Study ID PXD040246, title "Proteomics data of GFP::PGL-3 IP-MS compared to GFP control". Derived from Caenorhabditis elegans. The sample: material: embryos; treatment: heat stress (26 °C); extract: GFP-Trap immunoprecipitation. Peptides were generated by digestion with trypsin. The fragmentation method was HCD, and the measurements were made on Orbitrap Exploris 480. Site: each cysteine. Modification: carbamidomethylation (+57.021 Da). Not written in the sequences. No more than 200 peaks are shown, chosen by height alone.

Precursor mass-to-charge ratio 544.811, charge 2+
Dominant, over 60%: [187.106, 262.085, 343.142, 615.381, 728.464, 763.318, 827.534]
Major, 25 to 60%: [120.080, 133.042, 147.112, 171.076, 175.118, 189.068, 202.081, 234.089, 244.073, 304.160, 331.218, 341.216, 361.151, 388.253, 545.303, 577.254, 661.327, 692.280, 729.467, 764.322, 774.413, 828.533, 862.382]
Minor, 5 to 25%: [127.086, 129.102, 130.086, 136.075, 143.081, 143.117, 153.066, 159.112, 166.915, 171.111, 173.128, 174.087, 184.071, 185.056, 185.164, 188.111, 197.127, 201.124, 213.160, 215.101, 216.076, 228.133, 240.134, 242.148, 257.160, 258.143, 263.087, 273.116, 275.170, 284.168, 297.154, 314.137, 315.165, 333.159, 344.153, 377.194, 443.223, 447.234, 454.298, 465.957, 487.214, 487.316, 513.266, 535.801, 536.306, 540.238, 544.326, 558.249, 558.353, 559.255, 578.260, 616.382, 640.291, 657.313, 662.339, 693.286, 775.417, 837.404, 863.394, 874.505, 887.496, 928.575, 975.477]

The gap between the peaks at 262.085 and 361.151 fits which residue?
Subtraction gives 99.066, which matches the residue mass of valine (V) (99.068).

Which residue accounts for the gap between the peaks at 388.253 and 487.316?
A gap of 99.063 fits valine (V), residue mass 99.068.

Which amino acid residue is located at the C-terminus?
It is lysine (K).

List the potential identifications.
1) CTVIGAVLQK: 99%

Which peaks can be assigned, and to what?
129.102 -> y1-H2O, 130.086 -> y1-NH3, 133.042 -> a1, 147.112 -> y1, 228.133 -> int(GAV), 234.089 -> a2, 242.148 -> int(IGA), 244.073 -> b2-H2O, 257.160 -> y2-H2O, 258.143 -> y2-NH3, 262.085 -> b2, 263.087 -> b2 iso1, 275.170 -> y2, 333.159 -> a3, 341.216 -> int(VLQ), 343.142 -> b3-H2O, 361.151 -> b3, 388.253 -> y3, 487.316 -> y4, 535.801 -> precursor-H2O^2, 536.306 -> precursor-H2O^2 iso1, 558.353 -> y5, 615.381 -> y6, 616.382 -> y6 iso1, 728.464 -> y7, 729.467 -> y7 iso1, 827.534 -> y8, 828.533 -> y8 iso1, 928.575 -> y9

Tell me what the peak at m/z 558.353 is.
Assignment for m/z 558.353: y5, i.e. the last 5 residues (AVLQK), charge 1+.

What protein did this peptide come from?
Calpain catalytic domain-containing protein (clp-7, Q9N4B1), residues 677 to 686.